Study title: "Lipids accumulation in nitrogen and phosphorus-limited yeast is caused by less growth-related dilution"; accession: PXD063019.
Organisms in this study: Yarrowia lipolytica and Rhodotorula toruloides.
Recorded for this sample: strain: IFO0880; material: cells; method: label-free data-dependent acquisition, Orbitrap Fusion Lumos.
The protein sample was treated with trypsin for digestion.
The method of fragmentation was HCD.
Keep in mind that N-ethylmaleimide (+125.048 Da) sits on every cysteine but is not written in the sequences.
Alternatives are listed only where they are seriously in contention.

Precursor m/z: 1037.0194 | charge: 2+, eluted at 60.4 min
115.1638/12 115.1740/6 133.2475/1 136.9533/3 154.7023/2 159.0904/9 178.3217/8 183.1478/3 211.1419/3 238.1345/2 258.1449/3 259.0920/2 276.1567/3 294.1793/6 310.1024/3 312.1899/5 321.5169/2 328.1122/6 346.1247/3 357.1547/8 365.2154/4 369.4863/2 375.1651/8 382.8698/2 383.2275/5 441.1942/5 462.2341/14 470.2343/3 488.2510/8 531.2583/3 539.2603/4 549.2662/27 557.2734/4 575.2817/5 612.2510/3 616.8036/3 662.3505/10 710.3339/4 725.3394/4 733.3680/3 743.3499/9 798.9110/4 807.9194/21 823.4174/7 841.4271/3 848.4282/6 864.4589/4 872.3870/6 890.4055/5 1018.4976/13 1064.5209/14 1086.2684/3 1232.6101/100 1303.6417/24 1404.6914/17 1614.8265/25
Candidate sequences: {"EESLPLTAPAPSSSSLETTR": "probable"}
Formula: C87H145N23O35
Matched intensity: 57%
Observed mass: 2072.024 Da
Order taken from the database: P5-L6, P9-A10, P11-R20
Fragment assignments: 183.15 -> int(LP-28), 211.14 -> int(LP), 259.09 -> b2, 294.18 -> int(PLT-18), 312.19 -> int(PLT), 328.11 -> b3-18, 346.12 -> b3, 383.23 -> int(PLTA), 441.19 -> b4-18, 488.25 -> y4-18, 616.80 -> y12^2, 798.91 -> y16-18^2, 807.92 -> y16^2, 823.42 -> b8-18, 841.43 -> b8, 864.46 -> y17^2, 1064.52 -> y10, 1232.61 -> y12, 1303.64 -> y13, 1404.69 -> y14, 1614.83 -> y16